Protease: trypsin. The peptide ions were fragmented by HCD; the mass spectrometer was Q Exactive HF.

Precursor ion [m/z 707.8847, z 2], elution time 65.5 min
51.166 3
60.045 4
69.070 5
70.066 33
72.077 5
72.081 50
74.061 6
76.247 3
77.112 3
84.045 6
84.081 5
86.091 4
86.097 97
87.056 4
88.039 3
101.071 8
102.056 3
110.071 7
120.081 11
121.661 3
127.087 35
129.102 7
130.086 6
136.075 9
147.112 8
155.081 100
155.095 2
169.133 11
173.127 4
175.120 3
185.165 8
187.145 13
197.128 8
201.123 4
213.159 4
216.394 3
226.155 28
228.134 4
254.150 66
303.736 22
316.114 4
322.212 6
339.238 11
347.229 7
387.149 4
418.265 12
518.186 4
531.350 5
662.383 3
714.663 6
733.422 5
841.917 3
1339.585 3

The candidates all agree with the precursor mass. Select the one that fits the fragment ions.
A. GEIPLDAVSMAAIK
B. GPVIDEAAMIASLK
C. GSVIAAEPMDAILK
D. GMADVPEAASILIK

It is B, GPVIDEAAMIASLK. Count of matched b and y ions: 1 for A, 8 for B, 1 for C and 1 for D.

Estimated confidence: firm
Ion assignments:
imm S: 60.045
imm P: 70.066
imm V: 72.081
imm E-H2O: 84.045
imm K-NH3: 84.081
imm L/I: 86.097
imm D: 88.039
imm E: 102.056
a2+: 127.087
y1-H2O+: 129.102
y1-NH3+: 130.086
y1+: 147.112
b2+: 155.081
internal PV-CO: 169.133
internal SL-CO: 173.127
internal VI-CO: 185.165
internal PV: 197.128
internal SL: 201.123
internal VI: 213.159
a3+: 226.155
b3+: 254.150
internal DEA: 316.114
y3+: 347.229
internal DEAA: 387.149
y4+: 418.265
y5+: 531.350
y6+: 662.383
y7+: 733.422